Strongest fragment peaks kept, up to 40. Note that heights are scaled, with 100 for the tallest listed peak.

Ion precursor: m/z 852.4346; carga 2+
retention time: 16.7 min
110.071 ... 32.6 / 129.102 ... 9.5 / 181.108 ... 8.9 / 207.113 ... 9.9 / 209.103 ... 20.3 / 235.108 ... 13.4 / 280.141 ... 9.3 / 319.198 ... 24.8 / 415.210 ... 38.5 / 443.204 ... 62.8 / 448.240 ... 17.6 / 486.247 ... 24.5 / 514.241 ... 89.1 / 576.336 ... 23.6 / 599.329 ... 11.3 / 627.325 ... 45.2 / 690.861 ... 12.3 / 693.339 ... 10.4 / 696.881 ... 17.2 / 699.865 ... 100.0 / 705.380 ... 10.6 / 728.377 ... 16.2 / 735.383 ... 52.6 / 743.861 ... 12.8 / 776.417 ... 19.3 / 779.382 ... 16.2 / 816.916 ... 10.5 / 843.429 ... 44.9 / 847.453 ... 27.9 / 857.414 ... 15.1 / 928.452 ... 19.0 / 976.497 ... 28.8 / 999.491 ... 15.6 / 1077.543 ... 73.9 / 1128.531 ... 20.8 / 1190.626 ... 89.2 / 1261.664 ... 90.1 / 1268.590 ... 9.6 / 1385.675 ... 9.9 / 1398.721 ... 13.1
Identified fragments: 319.198 (y3) | 448.240 (y4) | 576.336 (y5) | 705.380 (y6) | 776.417 (y7) | 847.453 (y8) | 976.497 (y9) | 1077.543 (y10) | 1190.626 (y11) | 1261.664 (y12) | 1398.721 (y13) | 699.865 (y13++) | 735.383 (y14++) | 816.916 (y15++) | 235.108 (b2) | 443.204 (b4) | 514.241 (b5) | 627.325 (b6) | 728.377 (b7) | 857.414 (b8) | 928.452 (b9) | 999.491 (b10) | 1128.531 (b11) | 1385.675 (b13) | 693.339 (b13++) | 743.861 (b14++) | 779.382 (b15++) | 129.102 (y1-H2O) | 690.861 (y13-H2O++) | 207.113 (a2) | 415.210 (a4) | 486.247 (a5) | 599.329 (a6) | 843.429 (prec-H2O++) | 181.108 (int. AH-CO) | 209.103 (int. AH) | 280.141 (int. AHA) | 110.071 (immonium H)
Likeliest peptide: AYAHALTEAAEKETAK, probability 99%
Mods: none; Precursor error: +1.2 ppm; Share of listed intensity explained: 98%; Cleavages seen: 15 of 15; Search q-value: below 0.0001; Source protein: Electron transfer flavoprotein alpha subunit (Celly_1954, F0RD75); Position in protein: 72-87

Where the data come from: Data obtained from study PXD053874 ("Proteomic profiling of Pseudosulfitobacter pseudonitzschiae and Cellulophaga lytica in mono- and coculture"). Species listed for the study: Cellulophaga lytica and Pseudosulfitobacter pseudonitzschiae. Experimental condition: material: cells from agar colonies; medium: RMAR agar (1.2% agar). Peptides were generated by digestion with trypsin. The peptide ions were fragmented by HCD; the mass spectrometer was Orbitrap Exploris 480.